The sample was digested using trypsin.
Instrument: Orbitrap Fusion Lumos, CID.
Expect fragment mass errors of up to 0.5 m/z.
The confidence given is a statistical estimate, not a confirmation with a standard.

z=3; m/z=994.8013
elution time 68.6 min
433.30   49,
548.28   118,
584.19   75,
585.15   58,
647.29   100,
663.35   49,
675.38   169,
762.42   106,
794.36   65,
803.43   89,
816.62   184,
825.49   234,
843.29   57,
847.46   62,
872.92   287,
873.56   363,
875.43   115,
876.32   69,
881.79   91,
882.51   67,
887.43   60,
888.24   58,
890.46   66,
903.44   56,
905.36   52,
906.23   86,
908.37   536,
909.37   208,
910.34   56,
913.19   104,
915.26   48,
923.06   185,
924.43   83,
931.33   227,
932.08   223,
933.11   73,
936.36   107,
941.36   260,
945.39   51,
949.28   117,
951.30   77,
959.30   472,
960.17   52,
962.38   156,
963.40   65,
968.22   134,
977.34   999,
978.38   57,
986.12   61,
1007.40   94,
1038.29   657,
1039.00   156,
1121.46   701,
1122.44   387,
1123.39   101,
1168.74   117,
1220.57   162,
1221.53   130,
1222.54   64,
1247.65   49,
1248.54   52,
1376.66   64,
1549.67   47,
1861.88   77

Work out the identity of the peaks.
433.30: y3, 548.28: b2 or y4, 647.29: y5, 663.35: b3, 762.42: b4, 794.36: y6, 816.62: b12-H2O 2+, 825.49: b12 2+, 847.46: a5, 872.92: b13-H2O 2+, 875.43: b5, 876.32: b5 isotope, 881.79: b13 2+, 890.46: y7-H2O, 908.37: y7, 909.37: y7 isotope, 931.33: b14 2+, 1007.40: y8, 1038.29: b16 2+, 1121.46: y9, 1122.44: y9 isotope, 1168.74: b18 2+, 1220.57: y10, 1221.53: y10 isotope, 1247.65: b8, 1376.66: b9, 1549.67: y13, 1861.88: b14

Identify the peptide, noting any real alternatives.
[TMTpro]-DQDVLNEEEGDTLVNVNM[Oxidation]VDEER (99%)

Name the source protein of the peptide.
LD23187p (Dmel\CG6686, Q95TU2), residues 464 to 486 (shared; other genes: 1).

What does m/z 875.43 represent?
Peak m/z 875.43 -> b5: the first 5 residues (DQDVL), charge 1+.